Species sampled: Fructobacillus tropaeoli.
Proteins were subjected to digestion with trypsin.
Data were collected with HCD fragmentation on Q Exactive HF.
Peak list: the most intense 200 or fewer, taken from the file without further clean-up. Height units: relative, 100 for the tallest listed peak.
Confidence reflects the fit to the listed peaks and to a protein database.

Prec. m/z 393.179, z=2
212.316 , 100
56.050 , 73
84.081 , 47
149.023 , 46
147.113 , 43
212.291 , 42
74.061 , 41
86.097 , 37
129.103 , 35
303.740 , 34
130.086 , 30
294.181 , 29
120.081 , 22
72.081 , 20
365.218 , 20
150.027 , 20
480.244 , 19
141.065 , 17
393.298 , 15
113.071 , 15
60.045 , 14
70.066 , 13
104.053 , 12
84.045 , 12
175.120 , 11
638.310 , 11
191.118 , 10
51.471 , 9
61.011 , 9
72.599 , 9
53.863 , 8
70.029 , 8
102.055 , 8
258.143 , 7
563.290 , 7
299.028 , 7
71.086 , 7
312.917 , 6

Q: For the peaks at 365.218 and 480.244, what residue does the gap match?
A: The match is aspartate (D): gap 115.026, residue mass 115.027.

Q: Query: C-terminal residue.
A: K, that is, lysine.

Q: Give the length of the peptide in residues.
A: It has 7 residues.

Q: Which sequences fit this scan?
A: {"M(ox)SADAFK": "near certain, 99%"}

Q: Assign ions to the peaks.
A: 60.045 is imm. S; 84.081 is imm. K-NH3; 104.053 is imm. M; 120.081 is imm. F; 129.103 is y1-H2O+; 130.086 is y1-NH3+; 147.113 is y1+; 294.181 is y2+; 365.218 is y3+; 480.244 is y4+; 638.310 is y6+